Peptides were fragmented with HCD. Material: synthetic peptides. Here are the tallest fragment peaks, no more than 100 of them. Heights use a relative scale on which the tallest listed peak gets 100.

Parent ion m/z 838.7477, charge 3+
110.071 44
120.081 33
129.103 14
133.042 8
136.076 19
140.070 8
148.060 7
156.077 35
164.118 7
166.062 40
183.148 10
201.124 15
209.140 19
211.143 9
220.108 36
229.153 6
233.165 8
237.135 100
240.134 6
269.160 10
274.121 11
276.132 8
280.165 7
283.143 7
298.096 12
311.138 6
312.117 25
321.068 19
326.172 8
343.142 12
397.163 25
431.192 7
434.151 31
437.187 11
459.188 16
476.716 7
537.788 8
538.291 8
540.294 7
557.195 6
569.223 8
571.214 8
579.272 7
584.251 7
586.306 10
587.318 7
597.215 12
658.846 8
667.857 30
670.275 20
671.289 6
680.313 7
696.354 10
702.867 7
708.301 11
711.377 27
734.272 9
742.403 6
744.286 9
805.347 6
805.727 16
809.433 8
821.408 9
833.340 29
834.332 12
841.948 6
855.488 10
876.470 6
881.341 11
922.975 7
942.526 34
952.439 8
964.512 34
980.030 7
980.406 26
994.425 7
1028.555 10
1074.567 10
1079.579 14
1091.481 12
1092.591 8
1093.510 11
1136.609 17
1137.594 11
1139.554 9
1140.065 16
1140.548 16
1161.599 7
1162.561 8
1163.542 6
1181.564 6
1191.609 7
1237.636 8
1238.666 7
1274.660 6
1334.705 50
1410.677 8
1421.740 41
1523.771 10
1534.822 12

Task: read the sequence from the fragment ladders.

Taking the precursor at m/z 838.7477 with its charge of 3+, we get a neutral mass of 2513.221 Da.

Stepping through the y ions from the C-terminus, beginning from water plus a proton (19.018):
y1 148.060: +129.042 = E
y(n) 586.306: +438.246 = a stretch that the mass alone does not identify
y(n) 742.403: +156.097 = R
y(n) 855.488: +113.085 = L/I
y(n) 942.526: +87.038 = S
y(n) 1079.579: +137.053 = H
y(n) 1136.609: +57.030 = G
y(n) 1334.705: +198.096 = a gap, perhaps P + T
y(n) 1421.740: +87.035 = S
y(n) 1534.822: +113.082 = L/I
Subtract the last y ion from the whole peptide (MH+): 979.41 = a stretch that the mass alone does not identify

b series, N-terminal end first, starting from the mass of a proton (1.007):
b2 237.135: +236.128 = a gap, perhaps H + V
b3 397.163: +160.028 = C(+57.02)
b4 557.195: +160.032 = C(+57.02)
b5 670.275: +113.080 = L/I
b6 833.340: +163.065 = Y
b7 980.406: +147.066 = F

The steps fix [236.128 Da]C[Carbamidomethyl]C[Carbamidomethyl]LYFLS[198.096 Da]GHSLR[438.246 Da]E, where a mass stands for residues that they leave open. Leu and Ile weigh the same, so both are written L.

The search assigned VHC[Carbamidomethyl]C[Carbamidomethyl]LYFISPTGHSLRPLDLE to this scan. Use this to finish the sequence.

VH weighs 236.127, for the gap of 236.128.
PT weighs 198.100, for the gap of 198.096.
PLDL weighs 438.248, for the gap of 438.246.
The whole peptide comes to 2513.220 Da, against 2513.221 measured.

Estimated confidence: very high
Labelled peaks:
110.071 → imm H
120.081 → imm F
133.042 → imm C(cam)
136.076 → imm Y
148.060 → y1
183.148 → PL-CO internal
201.124 → IS internal
209.140 → a2
211.143 → PL internal
237.135 → b2
274.121 → C[Carbamidomethyl]L internal
283.143 → YF-CO internal
298.096 → HC[Carbamidomethyl] internal
311.138 → YF internal
321.068 → C[Carbamidomethyl]C[Carbamidomethyl] internal
326.172 → PLD internal
397.163 → b3
434.151 → C[Carbamidomethyl]C[Carbamidomethyl]L internal
437.187 → C[Carbamidomethyl]LY internal
540.294 → y9^2
557.195 → b4
584.251 → C[Carbamidomethyl]LYF internal
586.306 → y5
597.215 → C[Carbamidomethyl]C[Carbamidomethyl]LY internal
658.846 → y12-H2O^2
667.857 → y12^2
670.275 → b5
702.867 → y13-NH3^2
711.377 → y13^2
742.403 → y6
805.347 → a6
805.727 → y20^3
833.340 → b6
855.488 → y7
922.975 → y16^2
942.526 → y8
980.406 → b7
1079.579 → y9
1093.510 → b8
1136.609 → y10
1139.554 → y19^2
1140.065 → y19^2 isotope
1237.636 → y11
1334.705 → y12
1421.740 → y13
1534.822 → y14